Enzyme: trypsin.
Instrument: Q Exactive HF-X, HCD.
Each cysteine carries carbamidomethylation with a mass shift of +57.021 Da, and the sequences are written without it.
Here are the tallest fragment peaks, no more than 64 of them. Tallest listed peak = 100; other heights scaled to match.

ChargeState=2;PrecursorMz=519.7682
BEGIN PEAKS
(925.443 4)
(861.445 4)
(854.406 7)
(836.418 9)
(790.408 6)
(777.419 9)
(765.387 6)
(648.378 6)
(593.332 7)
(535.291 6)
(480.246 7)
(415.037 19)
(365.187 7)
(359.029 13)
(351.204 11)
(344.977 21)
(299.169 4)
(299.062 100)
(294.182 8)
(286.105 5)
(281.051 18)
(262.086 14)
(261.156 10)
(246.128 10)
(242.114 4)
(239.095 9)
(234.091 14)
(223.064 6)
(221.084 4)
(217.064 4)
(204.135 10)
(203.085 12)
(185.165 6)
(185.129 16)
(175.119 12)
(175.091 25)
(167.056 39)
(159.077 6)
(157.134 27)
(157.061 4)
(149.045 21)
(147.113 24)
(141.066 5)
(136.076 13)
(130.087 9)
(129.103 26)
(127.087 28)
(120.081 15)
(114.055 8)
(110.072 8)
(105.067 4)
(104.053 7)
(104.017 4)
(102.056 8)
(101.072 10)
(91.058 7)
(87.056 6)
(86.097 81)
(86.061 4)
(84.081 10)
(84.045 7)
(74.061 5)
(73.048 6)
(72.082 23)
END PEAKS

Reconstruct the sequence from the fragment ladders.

The precursor is at m/z 519.7682, its charge is 2+, and its neutral mass is 1037.522 Da.

The y series is read from the C-terminus and starts from water plus a proton (19.018):
y1 147.113: +128.095 = K
y2 204.135: +57.022 = G
y3 351.204: +147.069 = F
y4 480.246: +129.042 = E
y5 593.332: +113.086 = L/I
y7 854.406: +261.074 = a mass that would fit C(+57.02) + T, or M(+15.99) + N
y8 925.443: +71.037 = A
Between the last y ion and the whole peptide (MH+): 113.09 = L/I

Reading from the N-terminal end, the b series starts at a proton (1.007):
b2 185.129: +184.122 = a mass that would fit A + L/I
b3 299.169: +114.040 = N

The complement of y 593.332 lies 147.04 from b 299.169: M(+15.99)

The spectrum is assigned to LANM(+15.99)LEFGK, calculated mass 1037.522 Da. Caveat: nothing in these steps tells L from I.

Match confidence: confident, 99%
Matched peaks:
- immonium E-H2O, 84.045
- immonium K-NH3, 84.081
- immonium L/I, 86.097
- immonium N, 87.056
- immonium E, 102.056
- immonium M, 104.053
- immonium F, 120.081
- y1-H2O, 129.103
- y1-NH3, 130.087
- y1, 147.113
- a2, 157.134
- b2, 185.129
- y2, 204.135
- b3, 299.169
- y3, 351.204
- y4, 480.246
- y5, 593.332
- y7-CH4SO, 790.408
- y7, 854.406
- y8-CH4SO, 861.445
- y8, 925.443